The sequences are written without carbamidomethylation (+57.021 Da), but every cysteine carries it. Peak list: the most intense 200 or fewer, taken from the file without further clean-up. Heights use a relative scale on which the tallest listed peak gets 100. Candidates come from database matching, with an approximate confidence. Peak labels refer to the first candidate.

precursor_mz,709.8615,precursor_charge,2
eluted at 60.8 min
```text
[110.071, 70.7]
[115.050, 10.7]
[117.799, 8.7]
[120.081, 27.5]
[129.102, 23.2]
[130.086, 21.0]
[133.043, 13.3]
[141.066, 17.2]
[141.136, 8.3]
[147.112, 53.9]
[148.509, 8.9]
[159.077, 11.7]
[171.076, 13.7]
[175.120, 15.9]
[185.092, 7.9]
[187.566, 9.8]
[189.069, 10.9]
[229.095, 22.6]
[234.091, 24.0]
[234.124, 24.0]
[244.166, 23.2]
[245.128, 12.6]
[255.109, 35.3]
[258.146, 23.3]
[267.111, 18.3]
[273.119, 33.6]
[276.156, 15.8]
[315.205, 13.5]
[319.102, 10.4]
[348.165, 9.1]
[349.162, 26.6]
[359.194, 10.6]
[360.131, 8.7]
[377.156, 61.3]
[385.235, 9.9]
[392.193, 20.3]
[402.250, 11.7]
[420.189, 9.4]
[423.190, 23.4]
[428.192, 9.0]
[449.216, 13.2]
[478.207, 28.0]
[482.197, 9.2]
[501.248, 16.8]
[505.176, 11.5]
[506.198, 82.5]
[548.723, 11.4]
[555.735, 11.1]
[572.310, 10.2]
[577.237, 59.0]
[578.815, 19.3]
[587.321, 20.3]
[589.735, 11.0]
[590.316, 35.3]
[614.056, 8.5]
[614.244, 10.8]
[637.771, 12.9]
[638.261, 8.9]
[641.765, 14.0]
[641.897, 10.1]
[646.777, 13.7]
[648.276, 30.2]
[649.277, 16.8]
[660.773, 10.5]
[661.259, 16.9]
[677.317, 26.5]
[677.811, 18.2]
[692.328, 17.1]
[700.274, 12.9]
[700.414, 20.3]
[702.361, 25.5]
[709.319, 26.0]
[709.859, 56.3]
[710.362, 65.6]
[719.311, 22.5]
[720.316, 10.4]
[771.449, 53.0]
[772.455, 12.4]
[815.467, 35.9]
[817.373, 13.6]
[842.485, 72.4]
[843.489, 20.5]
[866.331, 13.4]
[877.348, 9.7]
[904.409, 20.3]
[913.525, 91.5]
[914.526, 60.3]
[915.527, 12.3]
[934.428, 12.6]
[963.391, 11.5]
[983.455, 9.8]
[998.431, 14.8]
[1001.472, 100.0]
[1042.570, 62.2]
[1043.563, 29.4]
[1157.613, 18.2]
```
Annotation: y1 175.12; y3 402.25; y5 587.32; y6 700.41; y7 771.45; y8 842.49; y9 913.53; y10 1042.57; y11++ 590.32; b3 377.16; b4 506.20; b5 577.24; b6 648.28; b7 719.31; b3-NH3 360.13; a3 349.16; a4 478.21; precursor++ 709.86; imm(H) 110.07; b6 isotope 649.28; precursor++ isotope 710.36; b7 isotope 720.32; y7 isotope 772.46; y8 isotope 843.49; y9 isotope 914.53; y9 2nd isotope 915.53
Putative peptide: [Gln->pyro-Glu]-QQHEAAALNAVQR (confidence 0.99)
Molecular formula: C59H95N21O20 | Theoretical neutral mass: 1417.7062 Da | Share of listed intensity explained: 45% | Bonds covered: 9 of 12 | Neutral mass: 1417.708 Da | Order not shown by the fragments: Q1-Q2, N9-A10, V11-Q12
Probably mixed in: CTGGEVGATSALAPK, charge 2, m/z 709.85; its peaks: y1 147.11; y2 244.17; y3 315.21; b5 505.18; b7 661.26; y9 815.47; y13 1157.61

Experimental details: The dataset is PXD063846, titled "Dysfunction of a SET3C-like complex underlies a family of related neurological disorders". Source organism: Mus musculus. Conditions of this sample: strain: Flp-In T-REx 293; material: cells; genotype: TBLR1 knockout; treatment: bait: wild-type TBLR1-mCherry. Proteins were digested with trypsin. Fragmentation mode: HCD.